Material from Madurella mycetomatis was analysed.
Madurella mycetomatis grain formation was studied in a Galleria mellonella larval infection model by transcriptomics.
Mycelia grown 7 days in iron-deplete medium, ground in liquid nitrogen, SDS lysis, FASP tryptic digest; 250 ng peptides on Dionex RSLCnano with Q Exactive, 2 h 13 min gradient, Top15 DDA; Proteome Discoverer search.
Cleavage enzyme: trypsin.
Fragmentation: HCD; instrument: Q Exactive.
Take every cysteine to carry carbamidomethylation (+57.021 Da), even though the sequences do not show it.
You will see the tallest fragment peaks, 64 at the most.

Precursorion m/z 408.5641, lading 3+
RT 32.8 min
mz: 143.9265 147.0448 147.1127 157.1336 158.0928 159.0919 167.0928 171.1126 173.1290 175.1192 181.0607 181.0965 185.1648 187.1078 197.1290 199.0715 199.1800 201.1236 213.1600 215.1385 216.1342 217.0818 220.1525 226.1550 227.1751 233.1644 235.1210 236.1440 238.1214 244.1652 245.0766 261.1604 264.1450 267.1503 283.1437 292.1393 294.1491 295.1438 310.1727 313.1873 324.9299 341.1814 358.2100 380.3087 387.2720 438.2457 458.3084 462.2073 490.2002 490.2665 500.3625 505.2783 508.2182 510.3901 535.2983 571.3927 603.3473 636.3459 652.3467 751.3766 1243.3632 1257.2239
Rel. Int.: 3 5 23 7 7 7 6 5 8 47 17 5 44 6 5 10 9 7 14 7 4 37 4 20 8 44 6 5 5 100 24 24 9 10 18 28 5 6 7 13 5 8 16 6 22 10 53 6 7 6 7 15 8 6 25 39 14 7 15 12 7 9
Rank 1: FLLVDTPGHPK
Reliability: confident, 99%
PTMs: none | Molecular formula: C58H90N14O15 | Calculated monoisotopic mass: 1222.6710 Da | Share of listed intensity explained: 32% | Bonds covered: 7 of 10 | From protein: Signal recognition particle receptor subunit beta (MMYC01_203199, A0A175VWH6) | Position in protein: 137-147 | Organism: Madurella mycetomatis | Precursor neutral mass: 1222.670 Da | Order not fixed by the main ion series: F1-L2, L3-V4, G8-H9
Matched peaks:
y2: 244.1652
a2: 233.1644
internal PGH: 292.1393
y5: 535.2983
b2: 261.1604
y1: 147.1127
y2-H2O: 226.1550
y7: 751.3766
y4: 438.2457
y6: 636.3459